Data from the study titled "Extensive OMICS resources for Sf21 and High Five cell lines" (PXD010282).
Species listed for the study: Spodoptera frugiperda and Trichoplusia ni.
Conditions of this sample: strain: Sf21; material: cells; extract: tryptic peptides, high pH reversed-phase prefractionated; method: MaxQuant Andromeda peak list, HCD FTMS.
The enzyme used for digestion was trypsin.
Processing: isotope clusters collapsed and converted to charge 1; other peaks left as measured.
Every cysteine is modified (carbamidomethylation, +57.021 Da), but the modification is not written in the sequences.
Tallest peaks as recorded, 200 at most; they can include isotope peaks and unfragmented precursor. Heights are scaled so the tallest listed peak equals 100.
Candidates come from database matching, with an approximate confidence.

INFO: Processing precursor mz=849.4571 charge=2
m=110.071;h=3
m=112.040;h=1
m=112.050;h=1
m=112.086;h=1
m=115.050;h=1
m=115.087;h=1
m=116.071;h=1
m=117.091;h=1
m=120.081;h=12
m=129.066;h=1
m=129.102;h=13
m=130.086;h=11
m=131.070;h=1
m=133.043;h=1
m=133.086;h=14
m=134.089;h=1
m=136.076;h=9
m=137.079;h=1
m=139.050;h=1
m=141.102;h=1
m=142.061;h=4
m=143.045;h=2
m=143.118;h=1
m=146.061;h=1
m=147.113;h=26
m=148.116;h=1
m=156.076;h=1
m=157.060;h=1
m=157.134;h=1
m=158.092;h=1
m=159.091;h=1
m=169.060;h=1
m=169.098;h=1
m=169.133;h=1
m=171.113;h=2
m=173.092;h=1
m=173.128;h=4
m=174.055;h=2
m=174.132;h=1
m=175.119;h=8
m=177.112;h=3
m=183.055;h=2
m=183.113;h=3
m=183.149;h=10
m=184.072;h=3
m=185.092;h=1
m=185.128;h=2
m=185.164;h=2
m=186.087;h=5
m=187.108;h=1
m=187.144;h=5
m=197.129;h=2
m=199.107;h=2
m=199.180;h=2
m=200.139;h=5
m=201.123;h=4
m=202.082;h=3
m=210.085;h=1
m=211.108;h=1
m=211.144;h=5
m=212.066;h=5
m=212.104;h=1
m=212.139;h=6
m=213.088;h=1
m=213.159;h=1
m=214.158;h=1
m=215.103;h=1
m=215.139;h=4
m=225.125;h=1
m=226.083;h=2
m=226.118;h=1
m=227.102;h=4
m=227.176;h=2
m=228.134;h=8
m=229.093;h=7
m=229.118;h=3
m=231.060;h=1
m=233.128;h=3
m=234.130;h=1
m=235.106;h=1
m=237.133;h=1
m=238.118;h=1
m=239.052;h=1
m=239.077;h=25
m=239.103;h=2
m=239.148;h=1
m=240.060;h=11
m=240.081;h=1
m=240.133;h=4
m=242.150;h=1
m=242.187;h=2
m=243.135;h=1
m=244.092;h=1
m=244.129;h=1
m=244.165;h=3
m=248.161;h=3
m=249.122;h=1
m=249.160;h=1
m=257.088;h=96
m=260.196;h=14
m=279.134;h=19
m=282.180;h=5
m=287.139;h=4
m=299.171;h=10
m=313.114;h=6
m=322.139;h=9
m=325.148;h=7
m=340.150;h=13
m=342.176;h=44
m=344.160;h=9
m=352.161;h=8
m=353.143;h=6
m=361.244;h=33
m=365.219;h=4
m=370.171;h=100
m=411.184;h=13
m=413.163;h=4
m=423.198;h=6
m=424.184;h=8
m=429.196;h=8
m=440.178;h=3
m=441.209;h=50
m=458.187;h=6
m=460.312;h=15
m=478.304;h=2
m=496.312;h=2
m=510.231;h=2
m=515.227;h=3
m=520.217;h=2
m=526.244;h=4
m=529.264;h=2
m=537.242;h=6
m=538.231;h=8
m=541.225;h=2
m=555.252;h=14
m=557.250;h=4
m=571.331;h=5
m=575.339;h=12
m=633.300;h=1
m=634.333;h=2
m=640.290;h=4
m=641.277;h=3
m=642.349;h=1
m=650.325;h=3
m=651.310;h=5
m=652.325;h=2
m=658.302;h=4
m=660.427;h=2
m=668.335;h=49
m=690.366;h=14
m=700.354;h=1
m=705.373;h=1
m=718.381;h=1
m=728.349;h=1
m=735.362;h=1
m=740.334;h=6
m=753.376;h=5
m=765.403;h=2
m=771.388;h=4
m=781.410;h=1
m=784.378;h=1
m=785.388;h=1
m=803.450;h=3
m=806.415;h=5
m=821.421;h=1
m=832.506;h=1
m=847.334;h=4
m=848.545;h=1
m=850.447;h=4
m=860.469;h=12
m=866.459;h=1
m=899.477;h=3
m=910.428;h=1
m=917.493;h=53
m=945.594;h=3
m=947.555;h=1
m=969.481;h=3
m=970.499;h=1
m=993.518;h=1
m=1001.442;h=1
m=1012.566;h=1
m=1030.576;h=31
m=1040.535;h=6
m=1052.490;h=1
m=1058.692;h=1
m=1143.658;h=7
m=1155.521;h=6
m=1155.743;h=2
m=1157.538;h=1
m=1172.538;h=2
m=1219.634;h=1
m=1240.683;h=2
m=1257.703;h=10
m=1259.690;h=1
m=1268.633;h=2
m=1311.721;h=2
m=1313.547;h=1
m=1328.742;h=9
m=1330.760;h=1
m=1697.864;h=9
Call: [+27.9949]-NNLANLLGGIDDVTLK
Estimated probability: 0.70
Other possibilities: something unlisted 0.30
Observed mass: 1696.900 Da
Annotated peaks: a1 at 115.05; y1-H2O at 129.10; y1-NH3 at 130.09; b1 at 143.05; internal-LG-CO at 143.12; y1 at 147.11; y1 iso1 at 148.12; internal-LA-CO at 157.13; internal-AN-CO at 158.09; internal-LG at 171.11; internal-VT-CO at 173.13; internal-VT-CO iso1 at 174.13; internal-VT-H2O at 183.11; internal-LA at 185.13; internal-AN at 186.09; internal-DV-CO at 187.11; internal-TL-CO at 187.14; internal-TL-H2O at 197.13; internal-LL-CO at 199.18; internal-NL-CO at 200.14; internal-VT at 201.12; internal-DV at 215.10; internal-TL at 215.14; internal-LL at 227.18; internal-NL at 228.13; a2 at 229.09; internal-ID at 229.12; internal-DD at 231.06; b2-H2O at 239.08; b2-NH3 at 240.06; y2-H2O at 242.19; b2 at 257.09; y2 at 260.20; internal-NLA at 299.17; a3 at 342.18; b3-H2O at 352.16; b3-NH3 at 353.14; y3 at 361.24; b3 at 370.17; b4-H2O at 423.20; b4-NH3 at 424.18; b4 at 441.21; y4 at 460.31; b5-H2O at 537.24; b5 at 555.25; y5 at 575.34; b6-H2O at 650.33; b6-NH3 at 651.31; b6 at 668.34; y6 at 690.37; y7 at 803.45; b8-NH3 at 821.42; y8 at 860.47; y9-H2O at 899.48; y9 at 917.49; y10-H2O at 1012.57; y10 at 1030.58; y11 at 1143.66; y12-NH3 at 1240.68; y12 at 1257.70; y13-NH3 at 1311.72; y13 at 1328.74